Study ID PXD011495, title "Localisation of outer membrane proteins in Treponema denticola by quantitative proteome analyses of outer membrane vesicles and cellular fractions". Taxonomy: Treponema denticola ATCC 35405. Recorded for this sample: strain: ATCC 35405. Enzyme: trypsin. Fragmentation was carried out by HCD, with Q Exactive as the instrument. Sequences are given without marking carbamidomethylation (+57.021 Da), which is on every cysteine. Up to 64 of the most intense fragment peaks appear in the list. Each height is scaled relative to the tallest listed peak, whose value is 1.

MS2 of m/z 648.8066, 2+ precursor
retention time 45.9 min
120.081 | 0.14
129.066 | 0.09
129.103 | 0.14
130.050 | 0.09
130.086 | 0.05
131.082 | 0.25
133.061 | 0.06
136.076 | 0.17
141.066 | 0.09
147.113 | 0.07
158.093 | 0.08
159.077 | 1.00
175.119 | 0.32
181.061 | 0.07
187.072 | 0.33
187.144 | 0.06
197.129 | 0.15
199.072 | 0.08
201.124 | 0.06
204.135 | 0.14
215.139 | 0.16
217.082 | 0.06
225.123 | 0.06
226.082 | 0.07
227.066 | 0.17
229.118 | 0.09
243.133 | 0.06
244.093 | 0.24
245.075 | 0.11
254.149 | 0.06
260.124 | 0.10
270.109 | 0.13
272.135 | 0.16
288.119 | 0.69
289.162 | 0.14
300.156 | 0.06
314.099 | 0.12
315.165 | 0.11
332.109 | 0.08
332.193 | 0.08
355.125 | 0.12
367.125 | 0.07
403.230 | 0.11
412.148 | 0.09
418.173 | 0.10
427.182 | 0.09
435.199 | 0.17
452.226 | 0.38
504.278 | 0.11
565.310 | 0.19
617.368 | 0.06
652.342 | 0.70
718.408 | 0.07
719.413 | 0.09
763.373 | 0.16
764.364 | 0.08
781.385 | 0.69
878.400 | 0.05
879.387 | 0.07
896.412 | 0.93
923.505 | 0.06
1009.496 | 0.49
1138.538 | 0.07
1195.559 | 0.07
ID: TGELDESIYNR
How sure: confident, 99%
Alternative assignments: n/a
Modified residues: none
Formula: C54H85N15O22
Monoisotopic mass: 1295.5994 Da
Mass error: -0.5 ppm
Share of listed intensity explained: 77%
Backbone bonds with an ion: 10 of 10
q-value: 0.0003
Protein: Sodium/dicarboxylate symporter family protein (TDE_0130, Q73RF9)
Position in protein: 441-451
Protein's organism: Treponema denticola
Neutral mass: 1295.599 Da
Matched peaks: 159.077 is b2 | 896.412 is y7 | 652.342 is y5 | 288.119 is b3 | 781.385 is y6 | 1009.496 is y8 | 452.226 is y3 | 187.072 is internal-GE | 175.119 is y1 | 131.082 is a2 | 565.310 is y4 | 227.066 is internal-DE-18 | 136.076 is imm(Y) | 435.199 is y3-17 | 272.135 is y2-17 | 763.373 is y6-18 | 215.139 is internal-EL-28 | 289.162 is y2 | 270.109 is b3-18 | 314.099 is internal-DES-18 | 245.075 is internal-DE | 260.124 is a3 | 229.118 is internal-LD | 141.066 is b2-18 | 332.109 is internal-DES | 764.364 is y6-17 | 158.093 is y1-17 | 199.072 is internal-ES-18 | 1138.538 is y9 | 1195.559 is y10 | 879.387 is y7-17 | 300.156 is internal-GEL | 201.124 is internal-SI | 225.123 is internal-EL-18 | 243.133 is internal-EL | 217.082 is internal-ES | 878.400 is y7-18